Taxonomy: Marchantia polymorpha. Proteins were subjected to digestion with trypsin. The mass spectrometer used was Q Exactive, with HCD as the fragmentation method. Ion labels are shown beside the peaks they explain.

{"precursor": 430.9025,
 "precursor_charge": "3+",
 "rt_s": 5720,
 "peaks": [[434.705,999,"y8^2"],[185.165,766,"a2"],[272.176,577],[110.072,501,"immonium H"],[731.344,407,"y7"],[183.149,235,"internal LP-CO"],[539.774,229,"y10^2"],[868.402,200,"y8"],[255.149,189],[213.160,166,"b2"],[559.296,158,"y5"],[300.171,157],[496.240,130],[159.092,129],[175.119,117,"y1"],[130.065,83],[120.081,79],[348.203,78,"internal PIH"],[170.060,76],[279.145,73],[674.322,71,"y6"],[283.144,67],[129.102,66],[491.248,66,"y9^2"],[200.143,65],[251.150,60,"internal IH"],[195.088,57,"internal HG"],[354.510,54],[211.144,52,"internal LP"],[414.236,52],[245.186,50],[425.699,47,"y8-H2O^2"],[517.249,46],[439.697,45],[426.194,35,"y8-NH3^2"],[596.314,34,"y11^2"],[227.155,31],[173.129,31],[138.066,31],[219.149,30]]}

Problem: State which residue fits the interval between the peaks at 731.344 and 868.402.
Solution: Peak-to-peak difference 137.058; matches histidine (H), residue mass 137.059.

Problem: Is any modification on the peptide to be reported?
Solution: Nope.

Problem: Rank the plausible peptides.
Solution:
  VLPIHGDGNNVR (99%)